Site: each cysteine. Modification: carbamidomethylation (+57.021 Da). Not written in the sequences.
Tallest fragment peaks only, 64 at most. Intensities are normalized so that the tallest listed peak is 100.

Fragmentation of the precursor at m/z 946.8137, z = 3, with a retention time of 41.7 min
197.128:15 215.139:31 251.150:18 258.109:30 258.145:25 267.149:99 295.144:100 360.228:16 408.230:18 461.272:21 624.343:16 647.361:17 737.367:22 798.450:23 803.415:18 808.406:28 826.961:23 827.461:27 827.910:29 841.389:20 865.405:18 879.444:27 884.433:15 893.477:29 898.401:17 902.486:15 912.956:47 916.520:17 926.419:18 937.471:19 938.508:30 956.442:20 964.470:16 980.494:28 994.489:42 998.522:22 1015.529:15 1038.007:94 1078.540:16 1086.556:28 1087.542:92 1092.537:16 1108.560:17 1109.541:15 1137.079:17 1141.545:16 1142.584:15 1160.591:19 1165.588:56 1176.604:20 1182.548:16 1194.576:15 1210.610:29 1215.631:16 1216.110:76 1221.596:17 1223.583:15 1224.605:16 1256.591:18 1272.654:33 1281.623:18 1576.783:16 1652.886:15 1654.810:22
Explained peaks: y3 +NVK 360.228; y4 +T 461.272; y5 +Y 624.343; y8 +P(ox)GV 893.477; y11 +PGY 1210.610; y15 1654.810; y15++ 827.910; y16++ +I 884.433; y17++ +G 912.956; y18++ +Y 994.489; y19++ +S 1038.007; y20++ +V 1087.542; y21++ +V 1137.079; y22++ +G 1165.588; y23++ +T 1216.110; y24++ +L 1272.654; b2 +FF 295.144; b3 +L 408.230; y20-H2O++ 1078.540; b6-H2O 647.361; b18-H2O++ 964.470; a2 267.149; int(LT-H2O) 197.128; int(LT) 215.139; int(TGV) 258.145
Candidate: FFLTGVVSYGIGCARPGYP(ox)GVYTNVK
ID confidence: 70%
Could also be: something else 30%

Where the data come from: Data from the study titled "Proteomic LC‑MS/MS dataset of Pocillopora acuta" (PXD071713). Organism of origin: Pocillopora acuta. Conditions of this sample: material: whole larvae (pool of 10); time: stage 4 settler. Protein cleavage by trypsin. Fragment spectra were generated by HCD and measured on Q Exactive HF.